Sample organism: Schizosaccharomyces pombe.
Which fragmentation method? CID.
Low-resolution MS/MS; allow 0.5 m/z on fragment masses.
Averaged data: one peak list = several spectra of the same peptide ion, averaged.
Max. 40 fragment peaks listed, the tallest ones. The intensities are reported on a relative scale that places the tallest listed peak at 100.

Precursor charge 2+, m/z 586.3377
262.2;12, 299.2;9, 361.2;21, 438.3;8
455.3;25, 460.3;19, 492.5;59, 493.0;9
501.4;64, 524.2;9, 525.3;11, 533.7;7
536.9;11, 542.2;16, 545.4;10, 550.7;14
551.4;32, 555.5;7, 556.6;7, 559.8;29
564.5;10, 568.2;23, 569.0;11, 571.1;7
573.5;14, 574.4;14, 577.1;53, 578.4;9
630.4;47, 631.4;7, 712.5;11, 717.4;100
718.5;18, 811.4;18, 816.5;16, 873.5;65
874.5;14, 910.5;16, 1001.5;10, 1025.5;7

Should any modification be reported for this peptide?
No modifications to list.

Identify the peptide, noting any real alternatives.
VAQGVSGLVVDK
Match probability: 99%
Competing matches: none close

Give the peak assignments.
y_7 = 717.4 | y_9 = 873.5 | y_10++ = 501.4 | y_10-H2O++ = 492.5 | precursor-H2O++ = 577.1 | y_6 = 630.4 | b_5 = 455.3 | y_3 = 361.2 | y_4 = 460.3 | b_9 = 811.4 | y_7 iso1 = 718.5 | b_6 = 542.2 | b_10 = 910.5 | y_8 = 816.5 | y_9 iso1 = 874.5 | y_5 = 573.5 | y_2 = 262.2 | b_8 = 712.5 | b_6-NH3 = 525.3 | y_11++ = 536.9 | y_10 = 1001.5 | b_6-H2O = 524.2 | b_3 = 299.2 | b_5-NH3 = 438.3 | y_6 iso1 = 631.4 | y_5-H2O = 555.5 | b_11 = 1025.5

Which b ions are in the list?
b3, b5, b6, b8, b9, b10 and b11.

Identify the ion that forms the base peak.
m/z 717.4 = y_7; the last 7 residues (SGLVVDK), charge 1+.

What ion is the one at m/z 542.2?
The annotation at m/z 542.2 is b_6, which stands for the first 6 residues (VAQGVS), charge 1+.